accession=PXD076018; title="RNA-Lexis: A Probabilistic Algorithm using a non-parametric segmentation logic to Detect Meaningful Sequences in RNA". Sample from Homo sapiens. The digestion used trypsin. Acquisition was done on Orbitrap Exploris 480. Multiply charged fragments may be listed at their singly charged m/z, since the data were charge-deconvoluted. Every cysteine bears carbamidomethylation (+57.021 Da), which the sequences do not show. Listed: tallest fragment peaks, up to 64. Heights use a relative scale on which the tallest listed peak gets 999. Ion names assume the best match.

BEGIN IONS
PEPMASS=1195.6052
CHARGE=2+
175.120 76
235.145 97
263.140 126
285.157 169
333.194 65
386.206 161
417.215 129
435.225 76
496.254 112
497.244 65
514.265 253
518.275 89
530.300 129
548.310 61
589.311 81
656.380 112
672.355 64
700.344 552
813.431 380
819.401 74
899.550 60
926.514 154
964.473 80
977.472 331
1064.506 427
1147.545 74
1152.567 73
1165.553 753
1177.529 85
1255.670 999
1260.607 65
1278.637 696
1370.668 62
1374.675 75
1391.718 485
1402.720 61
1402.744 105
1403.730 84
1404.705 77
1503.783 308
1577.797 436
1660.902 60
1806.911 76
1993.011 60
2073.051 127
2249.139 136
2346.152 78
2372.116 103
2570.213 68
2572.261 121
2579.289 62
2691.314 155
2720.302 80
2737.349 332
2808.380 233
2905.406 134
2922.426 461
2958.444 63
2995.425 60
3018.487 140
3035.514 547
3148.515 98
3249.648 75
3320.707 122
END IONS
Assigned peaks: 333.19 -> y2 +WK, 518.28 -> y4 +NA, 589.31 -> y5 +A, 819.40 -> y7 +TE, 977.47 -> y9 +GT, 1064.51 -> y10 +S, 1165.55 -> y11 +T, 1278.64 -> y12 +L, 1391.72 -> y13 +L, 1577.80 -> y14 +W, 1806.91 -> y16 +TQ, 813.43 -> b7, 700.34 -> y6-H2O, 1147.55 -> y11-H2O
Suggested sequence: EARINTQWLLTSGTTEANAWK [0.99]
Mods: none
Elemental formula: C105H164N30O34
Theoretical neutral mass: 2389.2026 Da
Matched intensity: 38%
Species: Streptomyces avidinii
Termini: one end was not made by the enzyme
Stretches of unproven order: E1-N5, T6-Q7, G13-T14, T15-E16, N18-A19, W20-K21